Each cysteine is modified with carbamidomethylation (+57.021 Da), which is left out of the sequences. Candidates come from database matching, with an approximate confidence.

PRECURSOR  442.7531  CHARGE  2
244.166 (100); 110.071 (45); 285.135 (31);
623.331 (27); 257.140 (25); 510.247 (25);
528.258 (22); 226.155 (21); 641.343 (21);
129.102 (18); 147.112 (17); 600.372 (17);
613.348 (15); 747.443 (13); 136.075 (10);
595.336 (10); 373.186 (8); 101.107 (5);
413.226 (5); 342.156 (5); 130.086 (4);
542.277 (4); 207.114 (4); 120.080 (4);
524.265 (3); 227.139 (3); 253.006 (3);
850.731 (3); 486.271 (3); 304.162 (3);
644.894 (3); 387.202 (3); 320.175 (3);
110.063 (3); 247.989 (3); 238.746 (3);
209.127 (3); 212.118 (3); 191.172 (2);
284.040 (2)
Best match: HFGVSIPK
Certainty: confident
Also possible: none close
PTMs: none
Molecular formula: C42H65N11O10
Theoretical neutral mass: 883.4916 Da
Error: +0.1 ppm
Explained intensity: 83%
Source protein: UvrABC system protein C (uvrC, A0A0D8FUS6)
Position in protein: 431-438
Stretches of unproven order: V4-S5
Peak assignments: 244.166 [y2], 110.071 [imm(H)], 285.135 [b2], 623.331 [b6-H2O], 257.140 [a2], 510.247 [b5-H2O], 528.258 [b5], 226.155 [y2-H2O], 641.343 [b6], 129.102 [y1-H2O], 147.112 [y1], 600.372 [y6], 613.348 [a6], 747.443 [y7], 101.107 [imm(K)], 342.156 [b3], 130.086 [y1-NH3], 120.080 [imm(F)], 227.139 [y2-NH3]

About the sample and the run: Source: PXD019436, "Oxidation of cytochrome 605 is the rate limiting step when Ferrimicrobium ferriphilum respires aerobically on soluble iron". The sample was sourced from Ferrimicrobium acidiphilum DSM 19497. The sample: strain: DSM 19497; material: cells. Protease used: trypsin. The mass spectrometer used was Orbitrap Fusion, with HCD as the fragmentation method.